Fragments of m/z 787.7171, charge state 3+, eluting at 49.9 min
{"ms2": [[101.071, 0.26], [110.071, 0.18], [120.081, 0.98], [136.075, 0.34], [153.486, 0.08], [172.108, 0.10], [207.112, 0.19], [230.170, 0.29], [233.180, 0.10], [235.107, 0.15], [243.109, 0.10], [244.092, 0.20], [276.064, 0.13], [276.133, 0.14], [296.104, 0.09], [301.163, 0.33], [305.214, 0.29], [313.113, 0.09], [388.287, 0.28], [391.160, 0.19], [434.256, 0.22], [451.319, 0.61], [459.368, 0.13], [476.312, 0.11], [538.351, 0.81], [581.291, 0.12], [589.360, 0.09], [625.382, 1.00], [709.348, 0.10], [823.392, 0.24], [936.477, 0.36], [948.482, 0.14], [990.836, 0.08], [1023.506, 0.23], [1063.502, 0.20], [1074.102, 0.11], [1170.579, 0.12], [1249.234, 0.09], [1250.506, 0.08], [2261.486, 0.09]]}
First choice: (+304.21)-EM(+15.99)QNLSFQDC(+57.02)YSSK(+304.21)
Estimated confidence: very strong
Lower-ranked matches: -
PTMs: a TMTpro tag on the N-terminus, oxidation on M2, carbamidomethylation on C10 and a TMTpro tag on K14; Calculated monoisotopic mass: 2360.1274 Da; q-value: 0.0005; Protein: Enoyl-CoA hydratase, mitochondrial (ECHS1, P30084); Residues: 102-115; Protein's organism: Homo sapiens; Residues whose order the peaks leave open: C10-Y11
Matched peaks: 101.071 = imm Q, 120.081 = imm F, 136.075 = imm Y, 207.112 = internal-SF-28, 235.107 = internal-SF, 243.109 = internal-QN, 244.092 = internal-QD, 276.064 = internal-DC(+57.02), 276.133 = internal-FQ, 305.214 = tag ion, 391.160 = internal-FQD, 434.256 = b1, 451.319 = y1, 538.351 = y2, 581.291 = b2, 625.382 = y3, 709.348 = b3, 823.392 = b4, 936.477 = b5, 948.482 = y5, 1023.506 = b6, 1063.502 = y6, 1170.579 = b7

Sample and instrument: The sample is from Homo sapiens. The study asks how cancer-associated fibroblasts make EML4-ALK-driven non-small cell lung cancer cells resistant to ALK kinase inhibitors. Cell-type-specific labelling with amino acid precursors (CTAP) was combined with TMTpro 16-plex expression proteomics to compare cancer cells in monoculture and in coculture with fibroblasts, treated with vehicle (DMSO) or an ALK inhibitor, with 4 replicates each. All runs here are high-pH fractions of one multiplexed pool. Conditions of this sample: run type: fraction series; extract: whole proteome (no phospho-enrichment); tmt channels: vehicle (DMSO) or ALK inhibitor (AL1), monoculture or coculture with fibroblasts, 4 replicates each; fraction: 11. The peptides come from proteins digested with trypsin. Tandem mass spectra were obtained on Q Exactive by means of HCD fragmentation.